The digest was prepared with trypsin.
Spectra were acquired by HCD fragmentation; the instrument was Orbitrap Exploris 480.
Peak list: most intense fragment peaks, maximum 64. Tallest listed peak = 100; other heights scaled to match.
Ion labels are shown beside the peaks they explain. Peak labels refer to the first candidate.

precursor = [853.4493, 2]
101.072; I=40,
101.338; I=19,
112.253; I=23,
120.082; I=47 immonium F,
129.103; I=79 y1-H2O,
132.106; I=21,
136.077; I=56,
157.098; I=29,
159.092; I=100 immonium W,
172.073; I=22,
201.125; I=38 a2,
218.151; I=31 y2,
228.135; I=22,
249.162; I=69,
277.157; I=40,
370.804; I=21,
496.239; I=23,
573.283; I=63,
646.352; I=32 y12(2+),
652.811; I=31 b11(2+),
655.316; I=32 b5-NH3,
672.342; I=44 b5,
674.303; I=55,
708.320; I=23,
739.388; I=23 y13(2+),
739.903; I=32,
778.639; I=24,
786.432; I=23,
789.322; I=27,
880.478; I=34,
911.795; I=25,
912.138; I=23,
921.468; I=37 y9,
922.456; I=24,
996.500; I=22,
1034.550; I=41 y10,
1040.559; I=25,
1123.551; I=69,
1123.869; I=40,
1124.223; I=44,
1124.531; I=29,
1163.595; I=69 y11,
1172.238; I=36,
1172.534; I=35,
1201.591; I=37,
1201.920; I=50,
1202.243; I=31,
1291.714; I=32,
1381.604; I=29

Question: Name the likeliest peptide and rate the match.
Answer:
1) DLWKELDADFAALAK [99%]